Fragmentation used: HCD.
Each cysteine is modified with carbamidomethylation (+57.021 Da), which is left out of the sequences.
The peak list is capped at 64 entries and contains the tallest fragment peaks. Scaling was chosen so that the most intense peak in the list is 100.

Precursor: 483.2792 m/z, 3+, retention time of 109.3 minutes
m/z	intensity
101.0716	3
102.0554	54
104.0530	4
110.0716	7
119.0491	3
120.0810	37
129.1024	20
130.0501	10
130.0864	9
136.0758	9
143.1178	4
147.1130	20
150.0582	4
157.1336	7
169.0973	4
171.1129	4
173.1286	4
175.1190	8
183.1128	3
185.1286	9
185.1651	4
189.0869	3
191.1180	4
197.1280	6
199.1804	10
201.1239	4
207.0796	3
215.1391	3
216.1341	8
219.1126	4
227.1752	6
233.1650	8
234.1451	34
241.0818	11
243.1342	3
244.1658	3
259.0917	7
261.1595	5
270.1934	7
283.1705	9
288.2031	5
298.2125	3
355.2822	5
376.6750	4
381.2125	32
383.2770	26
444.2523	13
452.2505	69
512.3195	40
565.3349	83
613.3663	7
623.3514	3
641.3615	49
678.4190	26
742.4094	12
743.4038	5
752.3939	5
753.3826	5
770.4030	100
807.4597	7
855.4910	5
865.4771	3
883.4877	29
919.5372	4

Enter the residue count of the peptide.
12 amino acid residues.

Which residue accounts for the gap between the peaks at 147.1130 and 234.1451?
A residue mass of 87.0320, that of serine (S), matches the observed gap of 87.0321.

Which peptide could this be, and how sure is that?
1) RLLEEEIIAFSK, probability 0.99

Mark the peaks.
y1 147.1130 | y2 234.1451 | y3 381.2125 | y4 452.2505 | y5 565.3349 | y5++ 283.1705 | y6 678.4190 | y7 807.4597 | b2 270.1934 | b3 383.2770 | b4 512.3195 | b5 641.3615 | b6 770.4030 | b7 883.4877 | y1-H2O 129.1024 | y1-NH3 130.0864 | y2-H2O 216.1341 | b5-H2O 623.3514 | b6-H2O 752.3939 | b6-NH3 753.3826 | b7-H2O 865.4771 | a3 355.2822 | a5 613.3663 | a6 742.4094 | a7 855.4910 | internal IA-CO 157.1336 | internal IA 185.1286 | internal AF-CO 191.1180 | internal LL-CO 199.1804 | internal LE-CO 215.1391 | internal AF 219.1126 | internal LL 227.1752 | internal EE-H2O 241.0818 | internal LE 243.1342 | internal EE 259.0917 | internal IIA 298.2125 | immonium E 102.0554 | immonium F 120.0810

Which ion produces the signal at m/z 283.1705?
The peak at m/z 283.1705 comes from y5++, that is, the last 5 residues (IAFSK), charge 2+.

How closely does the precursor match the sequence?
Calculated m/z 483.2767 implies an error of +5.2 ppm.

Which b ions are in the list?
b2, b3, b4, b5, b6 and b7.

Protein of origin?
Septin-10 (SEPTIN10, Q9P0V9), residues 411 to 422.